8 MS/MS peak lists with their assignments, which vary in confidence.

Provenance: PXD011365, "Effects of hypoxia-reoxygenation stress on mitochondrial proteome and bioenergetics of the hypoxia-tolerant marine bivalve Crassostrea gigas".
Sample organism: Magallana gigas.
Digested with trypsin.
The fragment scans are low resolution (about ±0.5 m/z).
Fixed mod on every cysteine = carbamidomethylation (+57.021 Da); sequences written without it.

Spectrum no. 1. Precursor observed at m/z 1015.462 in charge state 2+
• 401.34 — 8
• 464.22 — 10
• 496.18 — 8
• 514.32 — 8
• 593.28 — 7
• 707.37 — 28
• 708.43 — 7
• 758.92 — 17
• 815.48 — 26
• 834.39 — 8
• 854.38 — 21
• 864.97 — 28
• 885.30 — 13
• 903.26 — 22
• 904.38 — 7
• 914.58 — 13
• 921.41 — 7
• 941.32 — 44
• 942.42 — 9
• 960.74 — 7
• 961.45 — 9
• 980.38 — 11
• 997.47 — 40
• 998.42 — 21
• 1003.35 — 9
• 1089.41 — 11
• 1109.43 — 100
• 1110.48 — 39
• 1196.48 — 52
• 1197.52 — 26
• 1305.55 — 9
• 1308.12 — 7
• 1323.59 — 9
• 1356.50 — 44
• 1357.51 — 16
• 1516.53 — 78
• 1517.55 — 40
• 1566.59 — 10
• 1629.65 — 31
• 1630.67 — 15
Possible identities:
#1 TTVVICCSPASFNESETK (prob. 0.99)
Fragment ions: 401.34 b4 | 464.22 y4 | 496.18 b5-18 | 514.32 b5 | 593.28 y5 | 707.37 y6 | 708.43 y6 M+1 | 758.92 y13^2 | 815.48 y14^2 | 834.39 b7 | 854.38 y7 | 864.97 y15^2 | 903.26 b8-18 | 904.38 b8-18 M+1 | 914.58 y16^2 | 921.41 b8 | 941.32 y8 | 942.42 y8 M+1 | 1089.41 b10 | 1109.43 y10 | 1110.48 y10 M+1 | 1196.48 y11 | 1197.52 y11 M+1 | 1305.55 b12-18 | 1323.59 b12 | 1356.50 y12 | 1357.51 y12 M+1 | 1516.53 y13 | 1517.55 y13 M+1 | 1566.59 b14 | 1629.65 y14 | 1630.67 y14 M+1

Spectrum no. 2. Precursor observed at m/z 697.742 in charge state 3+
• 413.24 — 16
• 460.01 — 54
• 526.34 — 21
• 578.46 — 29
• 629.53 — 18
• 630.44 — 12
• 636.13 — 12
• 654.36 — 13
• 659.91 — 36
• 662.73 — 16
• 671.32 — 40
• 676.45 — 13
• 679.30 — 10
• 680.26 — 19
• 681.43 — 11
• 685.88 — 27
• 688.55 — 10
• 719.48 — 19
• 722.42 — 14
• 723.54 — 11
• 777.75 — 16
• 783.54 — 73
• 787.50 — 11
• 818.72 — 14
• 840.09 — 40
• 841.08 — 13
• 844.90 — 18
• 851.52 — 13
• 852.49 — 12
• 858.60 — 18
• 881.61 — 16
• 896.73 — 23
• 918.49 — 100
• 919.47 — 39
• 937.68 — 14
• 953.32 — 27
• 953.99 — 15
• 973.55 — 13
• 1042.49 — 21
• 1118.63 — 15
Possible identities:
#1 SVLILGAGYVSLPVVEYLAK (prob. 0.90)
Fragment ions: 413.24 b4 | 460.01 y8^2 | 526.34 b5 | 578.46 b12-18^2 | 636.13 b13^2 | 654.36 b7 | 676.45 b14-18^2 | 685.88 b14^2 | 719.48 y13^2 | 722.42 y6 | 783.54 y15^2 | 840.09 y16^2 | 896.73 y17^2 | 918.49 y8 | 919.47 y8 M+1 | 937.68 b18^2 | 953.32 y18^2 | 973.55 b10 | 1118.63 y10

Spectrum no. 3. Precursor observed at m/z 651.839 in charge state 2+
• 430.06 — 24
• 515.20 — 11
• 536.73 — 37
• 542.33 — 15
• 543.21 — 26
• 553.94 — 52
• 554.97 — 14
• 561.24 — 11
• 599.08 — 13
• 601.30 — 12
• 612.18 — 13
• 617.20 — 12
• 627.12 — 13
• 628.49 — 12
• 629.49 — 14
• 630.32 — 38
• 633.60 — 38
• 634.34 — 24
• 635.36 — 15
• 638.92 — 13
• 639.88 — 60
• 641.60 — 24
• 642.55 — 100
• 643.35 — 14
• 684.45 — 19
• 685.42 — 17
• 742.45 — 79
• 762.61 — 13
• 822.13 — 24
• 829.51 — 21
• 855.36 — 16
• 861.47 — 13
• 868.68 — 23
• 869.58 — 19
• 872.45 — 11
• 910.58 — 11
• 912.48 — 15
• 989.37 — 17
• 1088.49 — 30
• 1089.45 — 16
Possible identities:
#1 ETCGLSPIANIK (prob. 0.90)
Fragment ions: 430.06 b4-18 | 536.73 y10^2 | 543.21 b5-18 | 561.24 b5 | 630.32 b6-18 | 642.55 parent-18^2 | 742.45 y7 | 855.36 y8 | 912.48 y9

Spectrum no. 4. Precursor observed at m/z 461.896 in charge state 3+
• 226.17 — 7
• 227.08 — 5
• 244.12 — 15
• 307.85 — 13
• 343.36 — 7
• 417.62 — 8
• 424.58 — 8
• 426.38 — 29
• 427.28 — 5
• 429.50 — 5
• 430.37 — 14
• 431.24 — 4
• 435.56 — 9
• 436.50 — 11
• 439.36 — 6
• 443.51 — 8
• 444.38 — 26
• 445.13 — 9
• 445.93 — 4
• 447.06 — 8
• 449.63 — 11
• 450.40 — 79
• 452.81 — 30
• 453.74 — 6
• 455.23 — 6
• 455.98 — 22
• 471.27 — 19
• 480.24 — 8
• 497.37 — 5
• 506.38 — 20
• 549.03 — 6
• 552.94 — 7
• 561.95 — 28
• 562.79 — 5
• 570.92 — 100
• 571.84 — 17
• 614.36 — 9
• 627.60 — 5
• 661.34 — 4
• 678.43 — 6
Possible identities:
#1 DQETPKAPSPADK (prob. 0.99)
Fragment ions: 226.17 b2-18 | 244.12 b2 | 307.85 y6^2 | 343.36 y7^2 | 430.37 y4 | 431.24 y4 M+1 | 506.38 y10^2 | 561.95 b11^2 or y11-18^2 | 570.92 y11^2 | 614.36 y6

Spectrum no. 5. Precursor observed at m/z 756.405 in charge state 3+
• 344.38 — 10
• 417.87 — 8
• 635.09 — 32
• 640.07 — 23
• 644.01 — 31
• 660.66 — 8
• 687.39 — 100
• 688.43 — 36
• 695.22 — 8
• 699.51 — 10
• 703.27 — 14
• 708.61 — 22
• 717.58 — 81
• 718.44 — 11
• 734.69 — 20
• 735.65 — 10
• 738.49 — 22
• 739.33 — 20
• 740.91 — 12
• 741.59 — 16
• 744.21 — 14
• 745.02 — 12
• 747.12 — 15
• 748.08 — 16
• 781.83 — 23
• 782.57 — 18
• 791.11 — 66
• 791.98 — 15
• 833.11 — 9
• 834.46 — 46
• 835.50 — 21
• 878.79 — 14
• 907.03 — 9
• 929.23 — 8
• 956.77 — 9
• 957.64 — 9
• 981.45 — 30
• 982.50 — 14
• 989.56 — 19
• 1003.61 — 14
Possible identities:
#1 AGILGEHPTLPSLFFPNMVAR (prob. 0.90)
Fragment ions: 344.38 y6^2 | 417.87 y7^2 | 635.09 b13-18^2 | 640.07 y11^2 | 644.01 b13^2 | 687.39 y6 | 688.43 y6 M+1 | 708.61 b14-18^2 | 717.58 b14^2 | 747.12 y13^2 | 791.11 b15^2 | 834.46 y7 | 835.50 y7 M+1 | 981.45 y8 | 982.50 y8 M+1 | 989.56 b10

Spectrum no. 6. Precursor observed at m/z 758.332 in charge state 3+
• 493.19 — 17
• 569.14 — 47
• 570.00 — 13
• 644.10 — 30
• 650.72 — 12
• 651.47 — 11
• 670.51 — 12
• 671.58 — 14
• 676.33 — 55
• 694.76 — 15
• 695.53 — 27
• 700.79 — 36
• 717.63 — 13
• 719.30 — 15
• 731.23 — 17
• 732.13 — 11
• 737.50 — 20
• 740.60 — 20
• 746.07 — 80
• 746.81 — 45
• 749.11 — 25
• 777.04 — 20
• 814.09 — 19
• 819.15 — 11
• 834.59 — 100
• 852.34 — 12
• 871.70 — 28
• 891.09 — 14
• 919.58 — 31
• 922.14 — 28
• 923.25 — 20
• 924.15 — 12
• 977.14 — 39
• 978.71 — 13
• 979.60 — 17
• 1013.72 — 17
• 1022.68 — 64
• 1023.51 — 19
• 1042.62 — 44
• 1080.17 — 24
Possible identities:
#1 (ac)-M(ox)MDGIDDSPDLLAGDGGDKHR (prob. 0.70)
#2 (ac)-MM(ox)DGIDDSPDLLAGDGGDKHR (prob. 0.20)
The doubt is over which residue is modified.
Fragment ions for the leading candidate: 493.19 b4 | 676.33 y13^2 | 695.53 y20^3 | 719.30 y14^2 | 777.04 y15^2 | 834.59 y16^2 | 891.09 y17^2 | 919.58 y18^2 | 977.14 y19^2 | 1042.62 y20^2

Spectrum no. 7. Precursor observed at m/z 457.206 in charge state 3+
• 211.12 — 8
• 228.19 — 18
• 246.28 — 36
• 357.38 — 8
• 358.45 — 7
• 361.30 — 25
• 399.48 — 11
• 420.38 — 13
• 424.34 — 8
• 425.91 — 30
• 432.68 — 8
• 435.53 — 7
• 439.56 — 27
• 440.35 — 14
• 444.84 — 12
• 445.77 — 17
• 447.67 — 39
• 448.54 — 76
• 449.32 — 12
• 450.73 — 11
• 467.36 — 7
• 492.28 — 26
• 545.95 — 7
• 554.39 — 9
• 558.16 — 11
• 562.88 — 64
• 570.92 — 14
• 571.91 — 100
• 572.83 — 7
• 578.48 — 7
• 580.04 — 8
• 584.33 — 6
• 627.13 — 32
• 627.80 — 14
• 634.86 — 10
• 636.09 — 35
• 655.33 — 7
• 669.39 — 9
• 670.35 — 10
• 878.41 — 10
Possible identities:
#1 VQEKDDYMDAR (prob. 0.99)
Fragment ions: 211.12 b2-17 | 228.19 b2 | 246.28 y2 | 361.30 y3 | 424.34 y10^3 | 439.56 b7^2 | 467.36 b4-18 | 492.28 y4 | 562.88 b9^2 | 571.91 y9^2 | 636.09 y10^2 | 655.33 y5 | 878.41 b7

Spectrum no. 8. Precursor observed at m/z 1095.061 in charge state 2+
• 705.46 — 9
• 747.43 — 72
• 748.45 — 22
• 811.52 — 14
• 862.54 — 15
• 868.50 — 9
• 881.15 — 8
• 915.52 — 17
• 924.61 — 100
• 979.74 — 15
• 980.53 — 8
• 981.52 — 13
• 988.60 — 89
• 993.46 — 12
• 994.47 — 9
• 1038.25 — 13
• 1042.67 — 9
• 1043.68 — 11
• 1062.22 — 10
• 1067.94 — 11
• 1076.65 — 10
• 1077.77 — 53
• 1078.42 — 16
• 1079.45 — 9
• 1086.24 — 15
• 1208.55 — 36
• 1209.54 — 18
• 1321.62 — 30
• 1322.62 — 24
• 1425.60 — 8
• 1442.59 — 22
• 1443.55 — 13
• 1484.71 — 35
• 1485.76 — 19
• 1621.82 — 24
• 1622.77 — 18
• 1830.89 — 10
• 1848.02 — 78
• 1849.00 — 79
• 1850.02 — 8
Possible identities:
#1 NVKPEHYLNTMDFLQAIR (prob. 0.99)
Fragment ions: 705.46 b6 | 747.43 y6 | 748.45 y6 M+1 | 811.52 y13^2 | 862.54 y7 | 868.50 b7 | 915.52 y15-18^2 | 924.61 y15^2 | 981.52 b8 | 988.60 y16^2 | 993.46 y8 | 994.47 y8 M+1 | 1038.25 y17^2 | 1078.42 b9-17 | 1079.45 b9-17 M+1 | 1086.24 parent-18^2 | 1208.55 y10 | 1209.54 y10 M+1 | 1321.62 y11 | 1322.62 y11 M+1 | 1425.60 b12-17 | 1442.59 b12 | 1443.55 b12 M+1 | 1484.71 y12 | 1485.76 y12 M+1 | 1621.82 y13 | 1622.77 y13 M+1 | 1830.89 b15 | 1848.02 y15 | 1849.00 y15 M+1